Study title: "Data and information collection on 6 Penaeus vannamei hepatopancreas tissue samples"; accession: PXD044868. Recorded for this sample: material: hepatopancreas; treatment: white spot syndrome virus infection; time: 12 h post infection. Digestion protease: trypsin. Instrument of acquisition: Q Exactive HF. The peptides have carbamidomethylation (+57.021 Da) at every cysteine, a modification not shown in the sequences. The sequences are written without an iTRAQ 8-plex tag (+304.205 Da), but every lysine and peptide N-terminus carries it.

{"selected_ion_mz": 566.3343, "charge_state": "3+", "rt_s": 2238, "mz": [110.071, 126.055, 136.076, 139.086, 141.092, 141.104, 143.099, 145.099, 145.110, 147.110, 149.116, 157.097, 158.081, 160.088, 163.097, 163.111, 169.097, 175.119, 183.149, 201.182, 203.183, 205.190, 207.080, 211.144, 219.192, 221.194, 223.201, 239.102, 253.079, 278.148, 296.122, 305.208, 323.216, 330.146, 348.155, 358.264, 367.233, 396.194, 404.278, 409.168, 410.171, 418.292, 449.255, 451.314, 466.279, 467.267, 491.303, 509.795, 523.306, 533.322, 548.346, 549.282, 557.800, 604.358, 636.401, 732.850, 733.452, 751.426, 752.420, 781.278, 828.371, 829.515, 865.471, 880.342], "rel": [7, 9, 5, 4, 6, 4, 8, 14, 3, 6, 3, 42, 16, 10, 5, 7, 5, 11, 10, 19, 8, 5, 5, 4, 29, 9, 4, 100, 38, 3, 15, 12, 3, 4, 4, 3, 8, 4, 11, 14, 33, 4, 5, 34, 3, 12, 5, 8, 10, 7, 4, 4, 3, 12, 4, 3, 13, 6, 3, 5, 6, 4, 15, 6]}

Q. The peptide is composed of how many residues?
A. It has 10 residues.

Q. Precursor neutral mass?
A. It is 1695.981 Da, since (m/z − 1.00728) × 3 gives that value.

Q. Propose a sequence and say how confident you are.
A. VEAFNVPANK (0.99)

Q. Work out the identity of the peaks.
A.
m/z 451.314: y1
m/z 636.401: y3
m/z 733.452: y4
m/z 367.233: y4++
m/z 404.278: b1
m/z 533.322: b2
m/z 604.358: b3
m/z 751.426: b4
m/z 865.471: b5